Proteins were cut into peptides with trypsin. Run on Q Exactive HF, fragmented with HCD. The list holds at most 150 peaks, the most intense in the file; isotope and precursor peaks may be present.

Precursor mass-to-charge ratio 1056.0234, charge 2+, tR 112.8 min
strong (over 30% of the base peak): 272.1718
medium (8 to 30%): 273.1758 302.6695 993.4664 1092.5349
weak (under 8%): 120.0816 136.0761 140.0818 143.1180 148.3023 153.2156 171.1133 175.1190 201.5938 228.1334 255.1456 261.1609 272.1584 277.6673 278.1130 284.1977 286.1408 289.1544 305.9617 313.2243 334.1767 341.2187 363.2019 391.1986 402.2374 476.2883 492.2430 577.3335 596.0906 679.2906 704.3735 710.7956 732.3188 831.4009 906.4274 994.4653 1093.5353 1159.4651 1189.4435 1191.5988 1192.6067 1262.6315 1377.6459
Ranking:
1) GILGYTDEAVVSSDFLGDPR [almost certain]
Mods: none; Precursor error: +4.9 ppm; Intensity explained: 79%; Bond coverage: 11 of 19; Order not fixed by the main ion series: G1-I2, Y5-E8, S13-D14, F15-D18
Annotation:
120.08 immonium F
136.08 immonium Y
143.12 a2
171.11 b2
175.12 y1
255.15 y2-NH3
261.16 internal FL
272.17 y2
273.18 y2 isotope
284.20 b3
286.14 internal LGD
313.22 a4
334.18 internal LGY
341.22 b4
704.37 y6
906.43 y8
993.47 y9
994.47 y9 isotope
1092.53 y10
1093.54 y10 isotope
1191.60 y11
1192.61 y11 isotope
1262.63 y12